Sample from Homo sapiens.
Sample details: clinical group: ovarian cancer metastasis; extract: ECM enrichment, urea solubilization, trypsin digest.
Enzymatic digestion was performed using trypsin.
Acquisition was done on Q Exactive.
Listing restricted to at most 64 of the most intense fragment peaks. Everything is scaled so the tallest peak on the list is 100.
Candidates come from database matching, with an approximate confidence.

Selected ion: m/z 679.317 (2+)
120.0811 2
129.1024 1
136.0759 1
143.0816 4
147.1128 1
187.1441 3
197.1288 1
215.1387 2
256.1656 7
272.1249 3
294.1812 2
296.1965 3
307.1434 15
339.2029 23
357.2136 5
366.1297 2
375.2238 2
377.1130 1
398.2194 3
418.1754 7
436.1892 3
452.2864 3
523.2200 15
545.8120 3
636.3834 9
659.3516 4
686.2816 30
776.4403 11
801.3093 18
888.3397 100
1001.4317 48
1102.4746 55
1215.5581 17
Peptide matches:
  (carb)-VITISDYSEC(cam)K (prob. 0.80)
Fragment annotation: 147.1128 -> y1 +K; 307.1434 -> y2 +C(cam); 436.1892 -> y3 +E; 523.2200 -> y4 +S; 686.2816 -> y5 +Y; 801.3093 -> y6 +D; 888.3397 -> y7 +S; 1001.4317 -> y8 +I; 1102.4746 -> y9 +T; 1215.5581 -> y10 +I; 143.0816 -> b1 +(carb)-V; 256.1656 -> b2 +I; 357.2136 -> b3 +T; 129.1024 -> y1-H2O; 418.1754 -> y3-H2O; 339.2029 -> b3-H2O; 452.2864 -> b4-H2O; 187.1441 -> int. IT-CO; 197.1288 -> int. IT-H2O; 215.1387 -> int. IT; 366.1297 -> int. SDY; 377.1130 -> int. SEC(cam); 136.0759 -> immonium Y